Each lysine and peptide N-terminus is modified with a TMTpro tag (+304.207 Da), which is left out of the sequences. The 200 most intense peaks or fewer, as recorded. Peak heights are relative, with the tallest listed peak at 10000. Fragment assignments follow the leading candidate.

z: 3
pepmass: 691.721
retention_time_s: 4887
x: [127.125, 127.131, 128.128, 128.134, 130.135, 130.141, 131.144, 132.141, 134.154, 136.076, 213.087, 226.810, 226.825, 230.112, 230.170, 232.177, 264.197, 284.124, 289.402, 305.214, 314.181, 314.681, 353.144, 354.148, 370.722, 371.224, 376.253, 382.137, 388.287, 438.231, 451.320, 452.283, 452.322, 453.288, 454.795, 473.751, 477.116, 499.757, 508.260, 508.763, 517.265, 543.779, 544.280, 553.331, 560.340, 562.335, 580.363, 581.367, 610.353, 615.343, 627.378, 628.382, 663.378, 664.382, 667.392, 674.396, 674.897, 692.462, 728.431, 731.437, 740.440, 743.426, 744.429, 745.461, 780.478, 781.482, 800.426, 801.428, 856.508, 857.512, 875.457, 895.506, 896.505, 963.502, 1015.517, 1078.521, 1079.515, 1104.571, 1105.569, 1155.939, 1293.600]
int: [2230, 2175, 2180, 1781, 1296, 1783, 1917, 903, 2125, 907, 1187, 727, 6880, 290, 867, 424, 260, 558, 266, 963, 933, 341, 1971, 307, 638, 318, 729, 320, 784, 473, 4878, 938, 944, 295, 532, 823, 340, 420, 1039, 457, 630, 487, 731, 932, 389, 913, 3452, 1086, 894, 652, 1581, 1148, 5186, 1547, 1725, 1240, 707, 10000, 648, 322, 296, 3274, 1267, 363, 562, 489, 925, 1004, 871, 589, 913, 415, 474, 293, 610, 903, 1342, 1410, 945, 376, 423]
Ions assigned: {"451.320": "y1", "580.363": "y2", "743.426": "y3", "856.508": "y4", "376.253": "b1", "562.335": "b2", "663.378": "b3", "875.457": "b5", "1104.571": "b8", "1015.517": "b7-H2O", "230.112": "int. ASA", "284.124": "int. PDA", "136.076": "Imm-Y", "305.214": "tag ion", "127.125": "reporter", "127.131": "reporter", "128.128": "reporter", "128.134": "reporter", "130.135": "reporter", "130.141": "reporter", "131.144": "reporter", "132.141": "reporter", "134.154": "reporter", "452.322": "y1 isotope", "581.367": "y2 isotope", "664.382": "b3 isotope", "744.429": "y3 isotope", "857.512": "y4 isotope", "1105.569": "b8 isotope"}
Plausible peptides:
#1 AWTPDASAILYEK (confidence 85%)
#2 AWTPDASALLYEK (confidence 15%)
The I/L forms fit the peaks equally well.
Monoisotopic mass: 2072.1439 Da
Matched intensity: 48%
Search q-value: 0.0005
Precursor neutral mass: 2072.141 Da

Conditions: For digestion, trypsin was used. Analysis was carried out on Orbitrap Fusion Lumos.